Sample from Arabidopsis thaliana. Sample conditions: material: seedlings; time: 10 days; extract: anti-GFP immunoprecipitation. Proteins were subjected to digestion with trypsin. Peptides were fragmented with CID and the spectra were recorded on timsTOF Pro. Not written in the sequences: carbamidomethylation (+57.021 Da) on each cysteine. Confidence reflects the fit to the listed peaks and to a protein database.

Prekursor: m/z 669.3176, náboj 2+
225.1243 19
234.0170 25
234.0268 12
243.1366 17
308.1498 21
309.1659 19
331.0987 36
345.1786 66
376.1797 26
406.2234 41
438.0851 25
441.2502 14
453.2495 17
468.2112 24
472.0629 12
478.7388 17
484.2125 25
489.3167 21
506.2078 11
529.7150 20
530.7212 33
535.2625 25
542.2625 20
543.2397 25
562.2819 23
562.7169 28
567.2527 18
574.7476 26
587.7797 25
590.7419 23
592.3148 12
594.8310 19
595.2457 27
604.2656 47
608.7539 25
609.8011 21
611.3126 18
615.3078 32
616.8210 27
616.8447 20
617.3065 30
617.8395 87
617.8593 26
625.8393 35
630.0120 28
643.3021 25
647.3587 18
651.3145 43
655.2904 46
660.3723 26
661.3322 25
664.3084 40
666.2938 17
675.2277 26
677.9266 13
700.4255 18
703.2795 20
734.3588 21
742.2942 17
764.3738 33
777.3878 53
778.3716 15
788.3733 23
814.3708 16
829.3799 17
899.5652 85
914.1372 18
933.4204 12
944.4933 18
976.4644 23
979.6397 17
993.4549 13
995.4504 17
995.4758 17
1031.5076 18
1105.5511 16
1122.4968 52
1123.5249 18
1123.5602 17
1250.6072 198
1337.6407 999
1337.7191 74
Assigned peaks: y3 +VCK at 406.22, y4 +E at 535.26, y5 +E at 664.31, y6 +I at 777.39, y8 +SE at 993.45, y9 +E at 1122.50, y10 +K at 1250.61, b3 +SKE at 345.18, b9 at 1031.51, b5-H2O at 543.24, p at 1337.64
Interpretation: SKESEIEEVCK (90%)
PTMs: only the fixed ones
Formula: C54H92N14O23S
Error: +1.9 ppm
Bond coverage: 8 of 10
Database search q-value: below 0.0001
Residues the ladder does not order: S4-E5, C10-K11